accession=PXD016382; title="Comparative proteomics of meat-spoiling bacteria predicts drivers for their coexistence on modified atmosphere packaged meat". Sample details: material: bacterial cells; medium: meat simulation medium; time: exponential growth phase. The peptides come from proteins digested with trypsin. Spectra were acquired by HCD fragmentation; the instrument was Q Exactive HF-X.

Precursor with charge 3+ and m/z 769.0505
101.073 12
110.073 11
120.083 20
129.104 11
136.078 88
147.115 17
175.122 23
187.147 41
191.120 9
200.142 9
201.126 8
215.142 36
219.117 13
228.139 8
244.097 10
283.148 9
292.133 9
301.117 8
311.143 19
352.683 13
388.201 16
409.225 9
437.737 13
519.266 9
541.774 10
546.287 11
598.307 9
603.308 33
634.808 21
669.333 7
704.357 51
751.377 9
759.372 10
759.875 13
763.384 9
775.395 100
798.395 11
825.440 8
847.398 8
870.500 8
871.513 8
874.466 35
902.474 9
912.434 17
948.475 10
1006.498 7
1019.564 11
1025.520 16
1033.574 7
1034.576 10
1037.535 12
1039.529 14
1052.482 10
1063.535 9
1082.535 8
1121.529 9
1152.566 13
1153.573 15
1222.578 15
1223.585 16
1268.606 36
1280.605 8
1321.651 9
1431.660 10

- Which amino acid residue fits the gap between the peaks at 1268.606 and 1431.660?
  For a gap of 163.054, the match is tyrosine (Y), with residue mass 163.063.

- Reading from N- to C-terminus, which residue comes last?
  Arginine [R].

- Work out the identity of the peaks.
  110.073: H immonium, 120.083: F immonium, 136.078: Y immonium, 175.122: y1+, 191.120: a2+, 200.142: NL-CO internal, 219.117: b2+, 228.139: NL internal, 244.097: EN internal, 352.683: y6++, 388.201: y7++, 409.225: y3+, 437.737: y8++, 519.266: y9++, 541.774: b10++, 546.287: y4+, 598.307: b5+, 603.308: y5+, 634.808: b12++, 704.357: y6+, 775.395: y7+, 798.395: b7+, 874.466: y8+, 912.434: b8+, 1025.520: b9+, 1037.535: y9+, 1082.535: b10+, 1152.566: y10+, 1153.573: b11+, 1268.606: b12+, 1431.660: b13+

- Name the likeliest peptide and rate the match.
  AFLEHAENLGADYVATGHYAR
Estimated probability: 99%

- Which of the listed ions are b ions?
  b2, b5, b7, b8, b9, b10, b11, b12 and b13.

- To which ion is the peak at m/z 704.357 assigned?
  m/z 704.357 is due to y6+, that is, the last 6 residues (TGHYAR), charge 1+.

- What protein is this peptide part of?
  tRNA-specific 2-thiouridylase MnmA (mnmA, A0A1D2KJ03, Brochothrix thermosphacta), residues 113 to 133.